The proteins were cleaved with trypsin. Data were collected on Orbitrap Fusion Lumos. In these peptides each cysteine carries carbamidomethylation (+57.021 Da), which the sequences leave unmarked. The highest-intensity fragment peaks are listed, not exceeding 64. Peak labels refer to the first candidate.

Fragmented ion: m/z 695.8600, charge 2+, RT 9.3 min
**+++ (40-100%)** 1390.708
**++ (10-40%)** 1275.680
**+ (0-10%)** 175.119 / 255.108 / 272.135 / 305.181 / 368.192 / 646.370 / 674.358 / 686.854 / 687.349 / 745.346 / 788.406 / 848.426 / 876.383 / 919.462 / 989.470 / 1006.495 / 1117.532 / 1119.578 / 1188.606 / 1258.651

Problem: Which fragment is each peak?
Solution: 175.119: y1, 255.108: b2-NH3, 272.135: b2, 368.192: b3-NH3, 646.370: y5, 686.854: p-H2O(2+), 687.349: p-NH3(2+), 745.346: b7, 848.426: y7, 876.383: b8, 919.462: y8, 989.470: b9, 1006.495: y9, 1117.532: b10, 1119.578: y10, 1258.651: y11-NH3, 1275.680: y11, 1390.708: p

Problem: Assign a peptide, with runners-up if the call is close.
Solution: DRLSASDMLQVR
Posterior probability: 99%
Other candidates: none in contention

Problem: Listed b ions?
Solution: b2, b7, b8, b9 and b10.

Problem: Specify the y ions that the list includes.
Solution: y1, y5, y7, y8, y9, y10 and y11.

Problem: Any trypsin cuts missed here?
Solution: The missed-cleavage count is 1, with no cut after R2.

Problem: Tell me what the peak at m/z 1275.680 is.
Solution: m/z 1275.680 is identified as y11, representing the last 11 residues (RLSASDMLQVR), charge 1+.